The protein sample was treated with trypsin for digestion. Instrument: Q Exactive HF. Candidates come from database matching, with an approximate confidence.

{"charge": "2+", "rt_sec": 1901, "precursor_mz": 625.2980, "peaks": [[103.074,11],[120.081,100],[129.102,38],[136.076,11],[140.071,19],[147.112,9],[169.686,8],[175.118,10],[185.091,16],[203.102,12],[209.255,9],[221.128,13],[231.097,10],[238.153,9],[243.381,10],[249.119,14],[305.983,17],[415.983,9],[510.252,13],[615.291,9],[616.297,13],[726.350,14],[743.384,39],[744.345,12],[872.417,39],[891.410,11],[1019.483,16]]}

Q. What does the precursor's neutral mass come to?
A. 1248.581 Da, which is the difference m/z − 1.00728 multiplied by 2.

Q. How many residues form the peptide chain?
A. It contains 9 residues.

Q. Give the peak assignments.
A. y1 (147.112); y5 (743.384); y6 (872.417); y7 (1019.483); y7^2 (510.252); b2 (231.097); y1-H2O (129.102); y5-NH3 (726.350); a2 (203.102); parent-H2O^2 (616.297); F immonium (120.081); Y immonium (136.076)

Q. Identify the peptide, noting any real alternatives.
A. ETFENYYRK (98%)